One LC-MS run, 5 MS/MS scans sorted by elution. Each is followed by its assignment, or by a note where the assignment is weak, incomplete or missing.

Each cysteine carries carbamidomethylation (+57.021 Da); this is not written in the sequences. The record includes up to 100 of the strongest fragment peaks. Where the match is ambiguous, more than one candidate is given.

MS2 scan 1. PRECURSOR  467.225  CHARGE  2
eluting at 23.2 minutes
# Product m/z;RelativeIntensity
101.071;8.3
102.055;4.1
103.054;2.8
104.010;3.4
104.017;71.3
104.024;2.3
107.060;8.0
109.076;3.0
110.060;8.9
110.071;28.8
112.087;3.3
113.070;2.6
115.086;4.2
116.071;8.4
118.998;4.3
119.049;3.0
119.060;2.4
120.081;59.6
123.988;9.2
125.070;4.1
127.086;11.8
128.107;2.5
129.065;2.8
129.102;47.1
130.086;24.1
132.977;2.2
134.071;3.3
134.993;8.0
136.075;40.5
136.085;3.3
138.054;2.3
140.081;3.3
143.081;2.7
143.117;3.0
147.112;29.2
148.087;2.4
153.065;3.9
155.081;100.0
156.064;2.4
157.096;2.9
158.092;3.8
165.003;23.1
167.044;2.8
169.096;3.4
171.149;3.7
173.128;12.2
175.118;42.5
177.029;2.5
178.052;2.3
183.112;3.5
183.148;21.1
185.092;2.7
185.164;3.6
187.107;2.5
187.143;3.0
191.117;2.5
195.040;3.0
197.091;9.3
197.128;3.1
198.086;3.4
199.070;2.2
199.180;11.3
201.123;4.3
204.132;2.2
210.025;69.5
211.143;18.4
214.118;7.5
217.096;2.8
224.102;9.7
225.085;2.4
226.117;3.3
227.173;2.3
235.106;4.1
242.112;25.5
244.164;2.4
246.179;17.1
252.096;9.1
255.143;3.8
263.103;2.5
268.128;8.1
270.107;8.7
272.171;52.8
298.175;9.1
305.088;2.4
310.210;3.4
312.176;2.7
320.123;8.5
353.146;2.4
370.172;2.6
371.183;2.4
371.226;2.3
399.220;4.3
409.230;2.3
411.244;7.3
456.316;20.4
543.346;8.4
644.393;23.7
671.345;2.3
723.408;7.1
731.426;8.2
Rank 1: no confident match

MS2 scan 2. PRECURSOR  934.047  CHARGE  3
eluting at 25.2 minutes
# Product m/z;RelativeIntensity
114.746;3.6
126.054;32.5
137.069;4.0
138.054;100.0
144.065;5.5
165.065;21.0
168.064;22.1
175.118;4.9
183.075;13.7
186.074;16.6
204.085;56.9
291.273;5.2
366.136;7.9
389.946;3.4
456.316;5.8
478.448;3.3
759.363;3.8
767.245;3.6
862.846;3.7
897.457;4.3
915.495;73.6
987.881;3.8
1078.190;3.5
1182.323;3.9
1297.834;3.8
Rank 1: no peptide assigned

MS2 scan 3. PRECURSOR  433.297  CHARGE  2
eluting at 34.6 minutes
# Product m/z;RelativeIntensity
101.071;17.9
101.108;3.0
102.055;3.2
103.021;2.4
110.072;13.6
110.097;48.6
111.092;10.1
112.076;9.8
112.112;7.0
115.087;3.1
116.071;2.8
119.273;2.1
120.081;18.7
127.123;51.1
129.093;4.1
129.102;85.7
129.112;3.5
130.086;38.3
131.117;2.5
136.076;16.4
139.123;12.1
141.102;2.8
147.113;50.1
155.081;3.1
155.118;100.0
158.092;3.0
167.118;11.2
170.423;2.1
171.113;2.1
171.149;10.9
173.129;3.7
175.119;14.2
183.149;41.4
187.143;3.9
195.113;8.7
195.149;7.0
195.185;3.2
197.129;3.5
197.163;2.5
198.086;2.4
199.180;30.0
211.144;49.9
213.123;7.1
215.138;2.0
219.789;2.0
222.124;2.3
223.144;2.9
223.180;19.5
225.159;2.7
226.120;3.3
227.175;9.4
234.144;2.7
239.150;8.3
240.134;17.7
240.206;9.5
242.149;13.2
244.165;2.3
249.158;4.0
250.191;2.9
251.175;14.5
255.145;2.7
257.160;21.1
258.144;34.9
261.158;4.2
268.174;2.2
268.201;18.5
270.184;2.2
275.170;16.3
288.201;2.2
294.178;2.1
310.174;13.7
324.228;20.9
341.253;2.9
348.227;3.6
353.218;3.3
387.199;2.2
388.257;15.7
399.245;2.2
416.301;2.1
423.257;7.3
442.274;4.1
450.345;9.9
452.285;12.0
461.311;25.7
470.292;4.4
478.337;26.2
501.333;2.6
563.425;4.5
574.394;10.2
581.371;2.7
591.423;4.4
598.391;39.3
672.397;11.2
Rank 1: none found

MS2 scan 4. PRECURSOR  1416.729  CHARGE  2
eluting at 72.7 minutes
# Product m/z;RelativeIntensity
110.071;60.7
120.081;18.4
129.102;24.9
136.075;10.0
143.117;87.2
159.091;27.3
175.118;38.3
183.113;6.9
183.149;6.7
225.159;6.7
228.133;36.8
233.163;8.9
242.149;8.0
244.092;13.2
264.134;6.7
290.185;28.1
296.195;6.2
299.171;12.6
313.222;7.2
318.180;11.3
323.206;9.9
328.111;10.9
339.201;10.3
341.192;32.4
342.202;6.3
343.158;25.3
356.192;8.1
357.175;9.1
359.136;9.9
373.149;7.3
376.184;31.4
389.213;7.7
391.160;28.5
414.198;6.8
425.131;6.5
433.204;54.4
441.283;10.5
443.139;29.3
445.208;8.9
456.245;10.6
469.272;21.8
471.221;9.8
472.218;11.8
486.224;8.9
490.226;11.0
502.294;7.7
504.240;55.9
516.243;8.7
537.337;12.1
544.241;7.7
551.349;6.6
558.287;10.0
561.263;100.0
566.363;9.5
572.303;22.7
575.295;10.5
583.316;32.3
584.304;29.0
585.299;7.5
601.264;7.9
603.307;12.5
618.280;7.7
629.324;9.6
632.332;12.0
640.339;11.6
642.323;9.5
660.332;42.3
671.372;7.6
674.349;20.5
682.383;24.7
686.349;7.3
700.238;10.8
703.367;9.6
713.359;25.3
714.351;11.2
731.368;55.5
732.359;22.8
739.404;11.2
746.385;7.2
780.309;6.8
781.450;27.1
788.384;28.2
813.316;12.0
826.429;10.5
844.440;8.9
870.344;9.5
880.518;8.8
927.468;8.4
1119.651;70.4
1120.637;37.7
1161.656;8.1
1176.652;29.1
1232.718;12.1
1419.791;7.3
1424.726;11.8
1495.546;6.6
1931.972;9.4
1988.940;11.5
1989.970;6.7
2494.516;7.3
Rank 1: no peptide assigned

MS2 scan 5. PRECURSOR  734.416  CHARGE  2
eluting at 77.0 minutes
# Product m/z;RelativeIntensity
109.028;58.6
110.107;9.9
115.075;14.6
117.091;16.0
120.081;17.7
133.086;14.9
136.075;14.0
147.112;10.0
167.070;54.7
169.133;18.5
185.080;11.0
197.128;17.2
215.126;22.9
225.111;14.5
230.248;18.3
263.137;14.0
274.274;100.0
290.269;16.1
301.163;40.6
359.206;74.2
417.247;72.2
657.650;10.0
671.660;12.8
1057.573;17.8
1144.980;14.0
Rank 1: none found

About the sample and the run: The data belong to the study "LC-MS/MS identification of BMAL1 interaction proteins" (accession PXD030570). Organism of origin: Homo sapiens. The study examines how the circadian clock protein BMAL1 protects primate mesenchymal progenitor cells from aging by stabilizing heterochromatin and silencing LINE1. This dataset identifies BMAL1-interacting proteins by pull-down with BMAL1 as bait compared with a luciferase (Luc) control, followed by LC-MS/MS. The proteins were cleaved with trypsin. The fragmentation method was HCD, and the measurements were made on Q Exactive.